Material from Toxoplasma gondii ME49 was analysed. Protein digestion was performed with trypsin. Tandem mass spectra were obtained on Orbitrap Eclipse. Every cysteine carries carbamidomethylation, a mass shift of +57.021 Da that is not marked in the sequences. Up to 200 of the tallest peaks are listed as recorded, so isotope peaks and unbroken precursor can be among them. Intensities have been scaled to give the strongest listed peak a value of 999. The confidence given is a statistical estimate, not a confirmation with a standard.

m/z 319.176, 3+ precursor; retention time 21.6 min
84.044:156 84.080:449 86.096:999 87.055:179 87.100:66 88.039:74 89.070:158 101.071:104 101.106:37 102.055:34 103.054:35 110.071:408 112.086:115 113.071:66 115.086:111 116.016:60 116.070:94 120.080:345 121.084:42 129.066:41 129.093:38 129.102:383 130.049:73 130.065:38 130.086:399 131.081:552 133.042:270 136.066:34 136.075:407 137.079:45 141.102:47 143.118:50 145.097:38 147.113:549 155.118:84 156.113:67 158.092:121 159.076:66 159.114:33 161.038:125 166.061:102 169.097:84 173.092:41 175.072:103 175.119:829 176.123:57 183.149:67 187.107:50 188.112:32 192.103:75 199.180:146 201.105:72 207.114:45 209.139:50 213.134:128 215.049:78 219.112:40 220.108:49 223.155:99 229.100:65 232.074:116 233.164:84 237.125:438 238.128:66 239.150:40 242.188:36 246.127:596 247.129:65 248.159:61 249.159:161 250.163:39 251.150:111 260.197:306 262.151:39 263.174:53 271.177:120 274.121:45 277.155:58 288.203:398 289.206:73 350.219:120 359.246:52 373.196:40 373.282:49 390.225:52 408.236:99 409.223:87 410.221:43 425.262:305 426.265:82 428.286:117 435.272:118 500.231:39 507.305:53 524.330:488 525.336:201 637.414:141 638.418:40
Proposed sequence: SACIVHLR
Certainty: 99%
PTMs: only the fixed ones; Elemental formula: C40H70N14O11S; Calculated monoisotopic mass: 954.5069 Da; Protein's organism: Toxoplasma gondii; Neutral mass: 954.506 Da; Order not shown by the fragments: S1-A2
Ions assigned: 86.096 [imm. L/I], 87.100 [imm. L/I 13C], 110.071 [imm. H], 112.086 [imm. R-NH3], 131.081 [a2], 133.042 [imm. C(cam)], 158.092 [y1-NH3], 159.076 [b2], 175.119 [y1], 176.123 [y1 13C], 213.134 [y3++], 271.177 [y2-NH3], 288.203 [y2], 289.206 [y2 13C], 350.219 [internal IVH], 408.236 [y3-NH3], 425.262 [y3], 426.265 [y3 13C], 507.305 [y4-NH3], 524.330 [y4], 525.336 [y4 13C], 637.414 [y5], 638.418 [y5 13C]